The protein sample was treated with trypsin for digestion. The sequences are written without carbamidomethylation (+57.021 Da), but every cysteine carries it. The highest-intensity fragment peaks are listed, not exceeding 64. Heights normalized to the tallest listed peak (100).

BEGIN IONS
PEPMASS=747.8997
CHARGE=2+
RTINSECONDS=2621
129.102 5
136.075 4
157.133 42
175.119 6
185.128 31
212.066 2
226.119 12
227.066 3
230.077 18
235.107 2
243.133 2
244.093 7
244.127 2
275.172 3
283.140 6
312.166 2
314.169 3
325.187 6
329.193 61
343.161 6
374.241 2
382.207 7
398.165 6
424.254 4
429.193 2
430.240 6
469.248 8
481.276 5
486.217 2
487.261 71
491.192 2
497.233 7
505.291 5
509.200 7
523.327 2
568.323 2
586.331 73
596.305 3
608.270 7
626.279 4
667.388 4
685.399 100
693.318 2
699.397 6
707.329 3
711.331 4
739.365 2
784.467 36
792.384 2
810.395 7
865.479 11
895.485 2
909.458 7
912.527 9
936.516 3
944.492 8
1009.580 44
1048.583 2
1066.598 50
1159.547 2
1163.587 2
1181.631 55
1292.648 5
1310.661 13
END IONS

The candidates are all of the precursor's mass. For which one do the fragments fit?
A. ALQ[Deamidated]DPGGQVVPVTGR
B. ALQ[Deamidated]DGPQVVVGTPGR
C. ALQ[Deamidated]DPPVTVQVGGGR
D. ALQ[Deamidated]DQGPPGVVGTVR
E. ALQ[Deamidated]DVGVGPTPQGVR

ALQ[Deamidated]DGPQVVVGTPGR, candidate B.

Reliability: 0.99
Peak annotations:
175.12 y1
329.19 y3
430.24 y4
487.26 y5
586.33 y6
685.40 y7
784.47 y8
912.53 y9
1009.58 y10
505.29 y10++
1066.60 y11
1181.63 y12
1310.66 y13
185.13 b2
314.17 b3
429.19 b4
486.22 b5
711.33 b7
810.40 b8
909.46 b9
312.17 y3-NH3
469.25 y5-H2O
568.32 y6-H2O
667.39 y7-H2O
895.49 y9-NH3
1048.58 y11-H2O
1292.65 y13-H2O
693.32 b7-H2O
792.38 b8-H2O
157.13 a2
226.12 internal PQ
243.13 internal LQ[Deamidated]
283.14 internal GPQ
325.19 internal PQV
382.21 internal GPQV
398.17 internal DGPQ
424.25 internal PQVV